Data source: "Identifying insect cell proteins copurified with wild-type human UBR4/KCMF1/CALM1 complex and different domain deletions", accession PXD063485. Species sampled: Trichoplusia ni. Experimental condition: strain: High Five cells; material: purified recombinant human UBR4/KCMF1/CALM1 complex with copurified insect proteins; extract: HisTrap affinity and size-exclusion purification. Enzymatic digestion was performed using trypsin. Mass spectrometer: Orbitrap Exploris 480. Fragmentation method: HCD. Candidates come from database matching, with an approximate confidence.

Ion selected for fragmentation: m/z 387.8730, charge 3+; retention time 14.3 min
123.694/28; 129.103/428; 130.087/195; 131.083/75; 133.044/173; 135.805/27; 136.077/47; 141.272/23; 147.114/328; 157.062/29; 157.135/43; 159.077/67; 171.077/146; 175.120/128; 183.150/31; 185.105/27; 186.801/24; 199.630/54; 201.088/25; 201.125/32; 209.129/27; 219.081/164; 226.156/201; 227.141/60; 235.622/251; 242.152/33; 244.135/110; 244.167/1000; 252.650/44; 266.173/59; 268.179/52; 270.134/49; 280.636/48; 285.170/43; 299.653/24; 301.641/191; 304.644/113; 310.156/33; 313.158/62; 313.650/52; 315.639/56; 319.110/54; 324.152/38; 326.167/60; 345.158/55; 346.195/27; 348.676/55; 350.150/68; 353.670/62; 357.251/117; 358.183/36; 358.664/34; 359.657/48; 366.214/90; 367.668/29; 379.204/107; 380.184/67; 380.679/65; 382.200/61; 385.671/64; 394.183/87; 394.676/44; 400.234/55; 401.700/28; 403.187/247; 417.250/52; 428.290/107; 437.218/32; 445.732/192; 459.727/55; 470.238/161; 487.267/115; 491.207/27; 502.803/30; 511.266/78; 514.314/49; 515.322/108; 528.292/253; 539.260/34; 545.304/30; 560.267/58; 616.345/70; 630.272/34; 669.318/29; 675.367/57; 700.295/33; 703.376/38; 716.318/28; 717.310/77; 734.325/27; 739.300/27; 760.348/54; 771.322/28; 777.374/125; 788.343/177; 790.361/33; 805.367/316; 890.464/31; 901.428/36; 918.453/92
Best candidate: KRSDC[Carbamidomethyl]SALPK, probability 99%
PTMs: carbamidomethylation on C5
Molecular formula: C47H84N16O16S
Theoretical neutral mass: 1160.5972 Da
Precursor error: -0.0 ppm
Explained intensity: 58%
Backbone bonds with an ion: 6 of 9
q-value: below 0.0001
From protein: Methyl-CpG-binding domain protein 3 isoform X1 (LOC113503588, A0A7E5WKY0)
Location: 11-20
Observed mass: 1160.597 Da
Assigned peaks: 147.114 y1, 244.167 y2, 357.251 y3, 428.290 y4, 515.322 y5, 487.267 b4, 244.135 b4(2+), 324.152 b5(2+), 734.325 b6, 367.668 b6(2+), 805.367 b7, 403.187 b7(2+), 918.453 b8, 459.727 b8(2+), 129.103 y1-H2O, 130.087 y1-NH3, 226.156 y2-H2O, 227.141 y2-NH3, 268.179 b2-NH3, 470.238 b4-NH3, 235.622 b4-NH3(2+), 630.272 b5-NH3, 315.639 b5-NH3(2+), 716.318 b6-H2O, 717.310 b6-NH3, 358.664 b6-H2O(2+), 788.343 b7-NH3, 394.183 b7-H2O(2+), 394.676 b7-NH3(2+), 901.428 b8-NH3, 777.374 a7, 382.200 precursor-NH3(3+), 131.083 internal-SA-CO, 159.077 internal-SA, 319.110 internal-C[Carbamidomethyl]SA, 133.044 immonium C(cam)